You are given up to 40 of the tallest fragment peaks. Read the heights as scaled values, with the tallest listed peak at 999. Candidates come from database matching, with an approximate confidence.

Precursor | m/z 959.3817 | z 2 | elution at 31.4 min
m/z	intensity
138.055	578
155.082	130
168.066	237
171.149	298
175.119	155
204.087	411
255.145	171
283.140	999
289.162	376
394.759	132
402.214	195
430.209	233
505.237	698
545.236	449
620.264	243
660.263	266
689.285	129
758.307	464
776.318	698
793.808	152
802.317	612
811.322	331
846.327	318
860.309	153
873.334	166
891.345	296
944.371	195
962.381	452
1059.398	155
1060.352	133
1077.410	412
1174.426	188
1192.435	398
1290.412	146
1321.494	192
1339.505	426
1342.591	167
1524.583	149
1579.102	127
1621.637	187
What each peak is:
mz,ion
175.12,y1
289.16,y2
505.24,y4
620.26,y5
1060.35,y9
1290.41,y11
860.31,y15^2
689.29,y6-H3PO4
776.32,y7-H3PO4
891.35,y8-H3PO4
962.38,y9-H3PO4
1077.41,y10-H3PO4
1192.44,y11-H3PO4
1339.51,y12-H3PO4
1524.58,y14-H3PO4
1621.64,y15-H3PO4
811.32,y15-H3PO4^2
171.15,a2
155.08,int. PG
283.14,int. PGQ
430.21,int. PGQF
545.24,int. PGQFD
660.26,int. PGQFDD
Matches:
* VVPGQFDDADSS[Phospho]DSENR: 0.90
* VVPGQFDDADS[Phospho]SDSENR: 0.10
Modified residues: phosphorylation on S12
Chemical formula: C74H113N22O36P
Calculated mass: 1916.7425 Da
Share of listed intensity explained: 64%
Cleavages seen: 7 of 16
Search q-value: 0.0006
Protein's organism: Homo sapiens
Stretches of unproven order: P3-F6, A9-S12, S14-E15

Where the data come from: Species: Homo sapiens. Sample conditions: strain: U2OS; material: cells; genotype: stable HA-RelA expression; treatment: etoposide; dose: 50 µM; time: 120 min; medium: DMEM with 10% FBS; extract: anti-HA RelA immunoprecipitation, TiO2 phosphopeptide enrichment. The peptides result from digestion with trypsin. Which instrument and fragmentation? Q Exactive HF and HCD.